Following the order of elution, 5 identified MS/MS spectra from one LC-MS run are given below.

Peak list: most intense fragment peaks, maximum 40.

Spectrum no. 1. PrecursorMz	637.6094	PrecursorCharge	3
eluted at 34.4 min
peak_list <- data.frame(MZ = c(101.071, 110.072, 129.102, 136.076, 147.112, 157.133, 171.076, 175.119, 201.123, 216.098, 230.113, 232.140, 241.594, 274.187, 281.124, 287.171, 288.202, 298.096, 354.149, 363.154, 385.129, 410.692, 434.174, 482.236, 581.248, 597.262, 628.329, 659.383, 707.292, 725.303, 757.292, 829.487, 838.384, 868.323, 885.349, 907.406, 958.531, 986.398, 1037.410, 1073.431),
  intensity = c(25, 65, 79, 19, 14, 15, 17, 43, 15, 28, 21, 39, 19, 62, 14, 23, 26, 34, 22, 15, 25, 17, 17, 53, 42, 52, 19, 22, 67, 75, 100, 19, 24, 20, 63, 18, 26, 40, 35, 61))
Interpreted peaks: y6 (757.292), b7 (725.303), b7-H2O (707.292), imm. H (110.072), y7 (885.349), y9 (1073.431), y4 (482.236), y5 (597.262), y1 (175.119), b5 (581.248), y8 (986.398), y2 (232.140), b2 (298.096), imm. Q (101.071), b3 (385.129), b8 (838.384), b7-H2O 2+ (354.149), int(TQ) (230.113), y7-NH3 (868.323), b4 2+ (241.594), imm. Y (136.076), b9-H2O (907.406), y7-H2O 2+ (434.174), b8-H2O 2+ (410.692), int(SL) (201.123), b7 2+ (363.154)
Top hit: HC[+57.0215]SPVGSLSTQC[+57.0215]DSYGR, probability 99%
PTMs: carbamidomethylation on C2 and carbamidomethylation on C12; Theoretical neutral mass: 1909.8047 Da

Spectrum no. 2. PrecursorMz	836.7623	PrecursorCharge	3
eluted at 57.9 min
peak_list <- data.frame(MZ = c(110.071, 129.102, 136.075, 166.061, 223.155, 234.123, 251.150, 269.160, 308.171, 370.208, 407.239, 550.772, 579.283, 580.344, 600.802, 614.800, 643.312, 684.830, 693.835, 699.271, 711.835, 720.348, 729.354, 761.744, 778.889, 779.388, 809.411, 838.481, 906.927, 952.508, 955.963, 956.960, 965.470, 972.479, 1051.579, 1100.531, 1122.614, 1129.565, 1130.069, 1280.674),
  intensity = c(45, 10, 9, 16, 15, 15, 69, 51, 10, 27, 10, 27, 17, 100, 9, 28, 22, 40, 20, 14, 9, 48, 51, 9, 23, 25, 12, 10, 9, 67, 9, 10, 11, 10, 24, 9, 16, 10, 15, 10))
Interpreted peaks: y5 (580.344), b2 (251.150), y9 (952.508), y2 (269.160), b14 2+ (729.354), b14-H2O 2+ (720.348), imm. H (110.071), b13-H2O 2+ (684.830), b11 2+ (614.800), y3 (370.208), b9 2+ (550.772), b15 2+ isotope (779.388), y10 (1051.579), b15 2+ (778.889), b12 2+ (643.312), b13 2+ (693.835), b10 2+ (579.283), y11 (1122.614), y22 2+ isotope (1130.069), a2 (223.155), b7 (809.411), b3 (308.171), y13 (1280.674), y22 2+ (1129.565), b4 (407.239), b8 (972.479), imm. Y (136.075), b9 (1100.531), b19-H2O 2+ (955.963), b18-NH3 2+ (906.927)
Top hit: LHGVHQHYQGAGTAVN[+0.9840]GTVPLTHI, probability 99%
PTMs: deamidation on N16; Theoretical neutral mass: 2507.2670 Da

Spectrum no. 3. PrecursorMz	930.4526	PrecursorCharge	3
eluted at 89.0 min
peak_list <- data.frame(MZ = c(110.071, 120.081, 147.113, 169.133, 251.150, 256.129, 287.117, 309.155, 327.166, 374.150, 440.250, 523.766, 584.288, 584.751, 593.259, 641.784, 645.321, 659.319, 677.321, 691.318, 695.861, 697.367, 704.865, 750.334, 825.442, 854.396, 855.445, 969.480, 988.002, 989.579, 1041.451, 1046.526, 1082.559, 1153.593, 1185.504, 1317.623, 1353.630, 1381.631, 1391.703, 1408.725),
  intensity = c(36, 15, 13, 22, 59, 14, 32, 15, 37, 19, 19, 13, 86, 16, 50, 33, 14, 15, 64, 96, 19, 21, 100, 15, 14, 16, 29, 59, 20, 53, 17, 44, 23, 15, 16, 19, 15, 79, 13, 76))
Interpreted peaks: y14 2+ (704.865), b12 2+ (691.318), y5 (584.288), b12 (1381.631), y14 (1408.725), y9 (969.480), b2 (251.150), b10 2+ (593.259), int(PGTA) (327.166), imm. H (110.071), b11 2+ (641.784), y2 (287.117), y8 (855.445), y10 (1082.559), y6 (697.367), y14-H2O 2+ (695.861), int(PGTAI) (440.250), y3 (374.150), b12-CH4SO (1317.623), b8 (1041.451), b16 2+ (854.396), b10 (1185.504), b10-NH3 2+ (584.751), y11 (1153.593), a12 (1353.630), b6 (750.334), int(PGT) (256.129), y14-NH3 (1391.703)
Top hit: LHM[+15.9949]SQHYQSGPVPGTAINGTLPLSHM, probability 99%
PTMs: oxidation on M3; Theoretical neutral mass: 2788.3425 Da

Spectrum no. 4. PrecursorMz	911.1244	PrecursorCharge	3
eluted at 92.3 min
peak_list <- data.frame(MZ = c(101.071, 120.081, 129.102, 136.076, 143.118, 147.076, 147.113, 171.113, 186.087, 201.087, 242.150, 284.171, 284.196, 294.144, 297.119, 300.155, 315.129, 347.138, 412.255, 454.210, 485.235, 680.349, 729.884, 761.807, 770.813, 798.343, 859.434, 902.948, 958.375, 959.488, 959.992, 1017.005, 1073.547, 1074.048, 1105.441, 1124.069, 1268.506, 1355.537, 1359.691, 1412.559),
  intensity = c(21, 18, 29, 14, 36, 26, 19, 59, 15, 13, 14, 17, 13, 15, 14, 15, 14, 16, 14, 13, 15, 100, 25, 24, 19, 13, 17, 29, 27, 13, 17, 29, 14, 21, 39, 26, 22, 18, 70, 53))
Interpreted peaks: y12 2+ (680.349), y12 (1359.691), b2 (171.113), a2 (143.118), y16 2+ (902.948), y18 2+ (1017.005), y1-H2O (129.102), y20 2+ (1124.069), y2-NH3 2+ (147.076), y13 2+ (729.884), y19 2+ isotope (1074.048), imm. Q (101.071), y1 (147.113), y15 2+ (859.434), y17 2+ isotope (959.992), int(SC[+57.0215]V) (347.138), b3 (300.155), int(GQ) (186.087), b5 (485.235), int(EGQ) (315.129), imm. Y (136.076), int(EGQ-H2O) (297.119), y19 2+ (1073.547), int(AE) (201.087), y17 2+ (959.488)
Top hit: VAEGQTLDLSC[+57.0215]VVAGQAHAQVTWYK, probability 90%
PTMs: carbamidomethylation on C11; Theoretical neutral mass: 2730.3435 Da

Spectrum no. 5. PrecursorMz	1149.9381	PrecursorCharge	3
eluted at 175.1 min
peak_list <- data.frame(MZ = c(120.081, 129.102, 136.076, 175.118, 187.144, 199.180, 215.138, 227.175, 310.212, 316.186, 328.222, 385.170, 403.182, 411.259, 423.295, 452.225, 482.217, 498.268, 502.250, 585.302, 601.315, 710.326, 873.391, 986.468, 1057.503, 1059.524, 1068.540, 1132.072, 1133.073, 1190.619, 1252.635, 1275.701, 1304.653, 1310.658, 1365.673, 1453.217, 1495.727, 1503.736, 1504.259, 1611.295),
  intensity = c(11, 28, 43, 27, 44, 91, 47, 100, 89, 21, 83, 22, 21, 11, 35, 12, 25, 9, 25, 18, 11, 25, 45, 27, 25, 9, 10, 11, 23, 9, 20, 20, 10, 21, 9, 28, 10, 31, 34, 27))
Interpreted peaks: b2 (227.175), a2 (199.180), b3-H2O (310.212), b3 (328.222), int(IT) (215.138), int(IT-CO) (187.144), imm. Y (136.076), b4-H2O (423.295), y26 2+ (1503.736), y25 2+ (1453.217), int(TIT) (316.186), y21 2+ (1252.635), y5 (585.302), imm. F (120.081), y19 2+ (1132.072), y11 (1304.653), y4 (498.268), y10 (1190.619), y23-NH3 2+ (1365.673), y18-NH3 2+ (1059.524)
Top hit: IITITGTQDQIQNAQYLLQNSVKQYSGKFF at M+1, probability 90%
PTMs: none; Theoretical neutral mass: 3445.7882 Da

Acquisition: The sample originates from Homo sapiens. Recorded for this sample: method: strong cation exchange fractionation; extract: strong cation exchange peptide fraction; fraction: SCX fraction X. Fragment ions were generated by HCD.